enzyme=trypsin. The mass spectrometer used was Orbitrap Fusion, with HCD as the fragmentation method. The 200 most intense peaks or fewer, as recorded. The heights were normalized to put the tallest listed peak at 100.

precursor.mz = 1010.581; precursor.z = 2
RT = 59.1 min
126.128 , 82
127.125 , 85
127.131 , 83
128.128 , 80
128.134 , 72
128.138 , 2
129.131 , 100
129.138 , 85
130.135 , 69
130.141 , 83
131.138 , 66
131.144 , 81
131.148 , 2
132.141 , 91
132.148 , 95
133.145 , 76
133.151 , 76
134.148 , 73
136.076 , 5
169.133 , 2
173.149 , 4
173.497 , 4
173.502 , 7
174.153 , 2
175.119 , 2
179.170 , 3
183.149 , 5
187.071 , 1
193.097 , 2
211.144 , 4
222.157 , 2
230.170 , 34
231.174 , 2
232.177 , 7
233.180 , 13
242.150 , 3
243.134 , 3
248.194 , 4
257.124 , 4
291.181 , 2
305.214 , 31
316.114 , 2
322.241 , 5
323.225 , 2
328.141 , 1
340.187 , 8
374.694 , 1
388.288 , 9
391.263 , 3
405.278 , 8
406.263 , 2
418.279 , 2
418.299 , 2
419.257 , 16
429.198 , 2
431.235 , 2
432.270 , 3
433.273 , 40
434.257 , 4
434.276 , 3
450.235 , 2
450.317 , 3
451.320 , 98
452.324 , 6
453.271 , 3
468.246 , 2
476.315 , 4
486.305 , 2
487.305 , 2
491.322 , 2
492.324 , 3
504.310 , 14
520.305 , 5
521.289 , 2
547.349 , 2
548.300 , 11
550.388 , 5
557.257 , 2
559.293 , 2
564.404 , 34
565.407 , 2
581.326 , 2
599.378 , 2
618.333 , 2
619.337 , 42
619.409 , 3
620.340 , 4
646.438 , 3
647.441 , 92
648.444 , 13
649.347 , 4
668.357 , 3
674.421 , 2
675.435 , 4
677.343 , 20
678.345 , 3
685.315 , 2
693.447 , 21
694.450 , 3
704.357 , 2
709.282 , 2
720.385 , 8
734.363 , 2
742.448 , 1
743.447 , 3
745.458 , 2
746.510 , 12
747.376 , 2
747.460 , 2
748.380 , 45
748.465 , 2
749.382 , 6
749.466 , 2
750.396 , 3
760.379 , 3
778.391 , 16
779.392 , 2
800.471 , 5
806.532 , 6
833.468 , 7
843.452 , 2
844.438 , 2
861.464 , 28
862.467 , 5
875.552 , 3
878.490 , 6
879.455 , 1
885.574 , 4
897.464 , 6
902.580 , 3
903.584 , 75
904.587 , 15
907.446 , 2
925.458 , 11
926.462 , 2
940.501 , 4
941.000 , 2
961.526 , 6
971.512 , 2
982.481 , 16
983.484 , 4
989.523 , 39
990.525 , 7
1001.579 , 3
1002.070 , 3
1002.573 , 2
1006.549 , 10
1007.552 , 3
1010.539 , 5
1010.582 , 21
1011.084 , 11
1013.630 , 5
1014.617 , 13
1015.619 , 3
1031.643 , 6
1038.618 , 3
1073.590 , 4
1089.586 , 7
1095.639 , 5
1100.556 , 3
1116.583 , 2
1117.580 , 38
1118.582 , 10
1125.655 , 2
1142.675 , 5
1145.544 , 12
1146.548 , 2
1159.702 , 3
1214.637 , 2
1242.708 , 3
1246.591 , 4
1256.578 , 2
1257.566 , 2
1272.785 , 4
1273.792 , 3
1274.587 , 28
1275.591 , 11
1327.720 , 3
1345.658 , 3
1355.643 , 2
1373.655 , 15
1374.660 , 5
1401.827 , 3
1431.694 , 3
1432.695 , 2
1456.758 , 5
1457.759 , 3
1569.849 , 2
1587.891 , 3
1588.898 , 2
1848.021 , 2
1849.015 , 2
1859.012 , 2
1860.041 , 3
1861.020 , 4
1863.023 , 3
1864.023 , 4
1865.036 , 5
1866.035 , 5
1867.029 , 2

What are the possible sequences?
[+304.2071]-QADELQQPLELK[+304.2071]
Estimated probability: 99%
Next best: none close

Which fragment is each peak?
451.320	y1 +K[+304.2071]
564.404	y2 +L
693.447	y3 +E
806.532	y4 +L
903.584	y5 +P
1031.643	y6 +Q
1159.702	y7 +Q
1272.785	y8 +L
1401.827	y9 +E
1587.891	y11 +AD
433.273	b1 +[+304.2071]-Q
504.310	b2 +A
619.337	b3 +D
748.380	b4 +E
861.464	b5 +L
989.523	b6 +Q
1117.580	b7 +Q
1214.637	b8 +P
1327.720	b9 +L
1456.758	b10 +E
1569.849	b11 +L
675.435	y3-H2O
885.574	y5-H2O
1013.630	y6-H2O
1014.617	y6-NH3
1142.675	y7-NH3
486.305	b2-H2O
843.452	b5-H2O
844.438	b5-NH3
971.512	b6-H2O
1100.556	b7-NH3
405.278	a1
476.315	a2
720.385	a4
833.468	a5
961.526	a6
1089.586	a7
1001.579	p-H2O²⁺
1010.582	p²⁺
183.149	internal-PL-CO
187.071	internal-AD
211.144	internal-PL
242.150	internal-LQ
243.134	internal-EL
257.124	internal-QQ
316.114	internal-ADE
340.187	internal-PLE
429.198	internal-ADEL
453.271	internal-PLEL
468.246	internal-QPLE
305.214	intact tag
126.128	reporter
127.125	reporter
127.131	reporter
128.128	reporter
128.134	reporter
128.138	reporter
129.131	reporter
129.138	reporter
130.135	reporter
130.141	reporter
131.138	reporter
131.144	reporter
131.148	reporter
132.141	reporter
132.148	reporter
133.145	reporter
133.151	reporter
134.148	reporter
434.276	b1+i
452.324	y1+i
565.407	y2+i
620.340	b3+i
694.450	y3+i
749.382	b4+i
862.467	b5+i
904.587	y5+i
990.525	b6+i
1011.084	p²⁺+i
1015.619	y6-NH3+i
1118.582	b7+i
1273.792	y8+i
1457.759	b10+i
1588.898	y11+i

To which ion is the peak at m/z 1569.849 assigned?
mz=1569.849; ion=b11; description=the first 11 residues (QADELQQPLEL), charge 1+

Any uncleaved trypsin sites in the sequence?
It has none.

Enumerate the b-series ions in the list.
b1, b2, b3, b4, b5, b6, b7, b8, b9, b10 and b11.

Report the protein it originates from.
Signal transducer and activator of transcription (Stat2, Q5XI26), residues 702 to 713.